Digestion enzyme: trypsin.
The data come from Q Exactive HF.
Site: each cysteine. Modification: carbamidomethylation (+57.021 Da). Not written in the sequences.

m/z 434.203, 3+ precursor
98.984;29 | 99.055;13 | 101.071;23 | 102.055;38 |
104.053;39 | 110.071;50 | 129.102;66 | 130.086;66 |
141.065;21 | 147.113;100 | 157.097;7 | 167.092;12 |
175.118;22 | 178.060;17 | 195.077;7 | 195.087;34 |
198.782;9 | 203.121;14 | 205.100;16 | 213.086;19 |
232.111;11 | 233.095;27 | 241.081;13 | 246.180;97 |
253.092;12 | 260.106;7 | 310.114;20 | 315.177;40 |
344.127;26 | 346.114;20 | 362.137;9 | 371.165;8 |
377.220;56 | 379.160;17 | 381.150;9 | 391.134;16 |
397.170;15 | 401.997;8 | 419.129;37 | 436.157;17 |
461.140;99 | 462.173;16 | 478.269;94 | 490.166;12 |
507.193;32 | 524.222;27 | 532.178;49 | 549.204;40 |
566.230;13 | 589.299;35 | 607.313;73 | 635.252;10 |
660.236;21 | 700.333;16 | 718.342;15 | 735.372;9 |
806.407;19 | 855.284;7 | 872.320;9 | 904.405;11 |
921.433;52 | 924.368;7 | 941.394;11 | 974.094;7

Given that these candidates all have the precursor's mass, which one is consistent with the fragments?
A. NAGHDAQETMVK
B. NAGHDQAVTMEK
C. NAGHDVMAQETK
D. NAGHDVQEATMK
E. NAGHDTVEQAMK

A
Series b and y, matched ions: 9 for A, 4 for B, 3 for C, 3 for D and 3 for E.

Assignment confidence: confident
What each peak is:
- Q immonium, 101.071
- E immonium, 102.055
- M immonium, 104.053
- H immonium, 110.071
- y1-18, 129.102
- y1-17, 130.086
- y1, 147.113
- int GH-28, 167.092
- int GH, 195.087
- int TM-28, 205.100
- int TM, 233.095
- y2, 246.180
- int HD, 253.092
- int GHD, 310.114
- int ETM-18, 344.127
- int ETM, 362.137
- y3, 377.220
- int AGHD, 381.150
- y4, 478.269
- b6-17, 549.204
- b6, 566.230
- y5-18, 589.299
- y5, 607.313
- y6-17, 718.342
- y6, 735.372
- y7, 806.407
- y8-17, 904.405
- y8, 921.433